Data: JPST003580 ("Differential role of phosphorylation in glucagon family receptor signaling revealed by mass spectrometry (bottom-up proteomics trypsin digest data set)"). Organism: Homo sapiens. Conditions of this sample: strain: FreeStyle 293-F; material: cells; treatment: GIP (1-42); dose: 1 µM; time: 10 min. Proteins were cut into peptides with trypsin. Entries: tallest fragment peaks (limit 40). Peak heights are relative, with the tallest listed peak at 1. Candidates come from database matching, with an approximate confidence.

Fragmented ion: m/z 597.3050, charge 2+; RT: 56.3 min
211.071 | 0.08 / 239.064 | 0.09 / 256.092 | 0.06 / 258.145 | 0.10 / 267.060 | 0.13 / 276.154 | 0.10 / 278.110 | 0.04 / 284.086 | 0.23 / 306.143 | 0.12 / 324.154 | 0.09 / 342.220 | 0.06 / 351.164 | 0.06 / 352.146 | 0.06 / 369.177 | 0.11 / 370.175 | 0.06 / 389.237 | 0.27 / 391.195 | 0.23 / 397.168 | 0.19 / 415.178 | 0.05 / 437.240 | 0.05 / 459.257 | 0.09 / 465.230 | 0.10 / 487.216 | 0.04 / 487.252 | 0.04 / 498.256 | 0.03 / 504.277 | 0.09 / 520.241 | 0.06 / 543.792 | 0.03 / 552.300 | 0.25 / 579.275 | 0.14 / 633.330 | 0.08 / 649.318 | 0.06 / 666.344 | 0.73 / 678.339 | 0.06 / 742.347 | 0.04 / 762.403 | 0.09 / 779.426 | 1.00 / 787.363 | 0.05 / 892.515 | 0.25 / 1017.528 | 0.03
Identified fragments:
- y2, 276.154
- y3, 389.237
- y4, 552.300
- y5, 666.344
- y6, 779.426
- y7, 892.515
- y8²⁺, 504.277
- b3, 415.178
- y2-H2O, 258.145
- y5-NH3, 649.318
- y6-NH3, 762.403
- b2-H2O, 284.086
- b3-H2O, 397.168
- b6-H2O, 787.363
- int. NY, 278.110
- int. LNY, 391.195
- int. NYLE, 520.241
Suggested sequence: (+57.02)-EDILNYLEK
Est. probability: 0.55
Other contenders: E(+57.02)DILNYLEK, 0.20; ED(+57.02)ILNYLEK, 0.15
Protein match: Lipoamide acyltransferase component of branched-chain alpha-keto acid dehydrogenase complex, mitochondrial (DBT, P11182); Position in protein: 203-211; Species: Homo sapiens; Precursor neutral mass: 1192.595 Da